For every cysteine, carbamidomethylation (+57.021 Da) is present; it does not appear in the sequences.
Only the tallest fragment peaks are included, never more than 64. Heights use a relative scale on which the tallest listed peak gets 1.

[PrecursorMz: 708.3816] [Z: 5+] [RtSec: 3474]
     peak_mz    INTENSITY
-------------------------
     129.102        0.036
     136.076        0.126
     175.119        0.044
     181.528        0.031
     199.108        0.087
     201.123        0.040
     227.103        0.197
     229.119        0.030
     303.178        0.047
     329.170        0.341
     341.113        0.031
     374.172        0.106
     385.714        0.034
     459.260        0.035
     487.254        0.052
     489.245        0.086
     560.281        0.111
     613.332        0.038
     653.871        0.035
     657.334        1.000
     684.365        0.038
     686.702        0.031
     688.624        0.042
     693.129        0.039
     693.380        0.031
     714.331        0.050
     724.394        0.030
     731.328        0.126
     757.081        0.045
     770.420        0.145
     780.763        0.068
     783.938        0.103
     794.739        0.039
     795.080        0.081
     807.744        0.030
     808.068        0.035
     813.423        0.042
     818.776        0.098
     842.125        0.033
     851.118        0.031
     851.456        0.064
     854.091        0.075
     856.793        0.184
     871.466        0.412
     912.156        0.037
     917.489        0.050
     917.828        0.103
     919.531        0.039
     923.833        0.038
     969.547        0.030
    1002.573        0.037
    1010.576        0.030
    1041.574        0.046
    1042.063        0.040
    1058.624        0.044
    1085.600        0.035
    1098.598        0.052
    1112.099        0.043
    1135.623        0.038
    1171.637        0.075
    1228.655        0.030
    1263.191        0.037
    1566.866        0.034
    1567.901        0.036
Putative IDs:
  PEFLEDPSVLTKDKLKSELVANNVTLPAGEQR (very high, 99%)
Mods: none
Calculated monoisotopic mass: 3536.8726 Da
Matched intensity: 63%
Bonds covered: 16 of 31
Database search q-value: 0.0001
Organism: Homo sapiens
Order taken from the database: P1-E2, E5-D6, P7-L19, G29-E30
Identified fragments: 657.334 (y6) | 871.466 (y8) | 329.170 (y6^2+) | 227.103 (b2) | 856.793 (b23^3+) | 770.420 (y7) | 731.328 (b6) | 560.281 (y5) | 374.172 (b3) | 818.776 (b22^3+) | 199.108 (a2) | 489.245 (y4) | 780.763 (b21^3+) | 487.254 (b4) | 303.178 (y2) | 757.081 (b20^3+) | 175.119 (y1) | 201.123 (internal-VT) | 459.260 (a4) | 1085.600 (b19^2+) | 385.714 (y7^2+)

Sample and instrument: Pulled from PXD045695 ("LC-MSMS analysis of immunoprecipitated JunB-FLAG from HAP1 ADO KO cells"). Origin (species): Homo sapiens. Recorded for this sample: strain: HAP1; material: cells; genotype: ADO knockout, transfected with JUNB-FLAG plasmid; health: chronic myelogenous leukemia derived cell line; treatment: non-targeting control siRNA; dose: 25 nM siRNA; medium: IMDM; extract: JUNB-FLAG immunoprecipitation (Flag-Trap), Arg-C digest. How were the spectra acquired? On Orbitrap Eclipse, using HCD.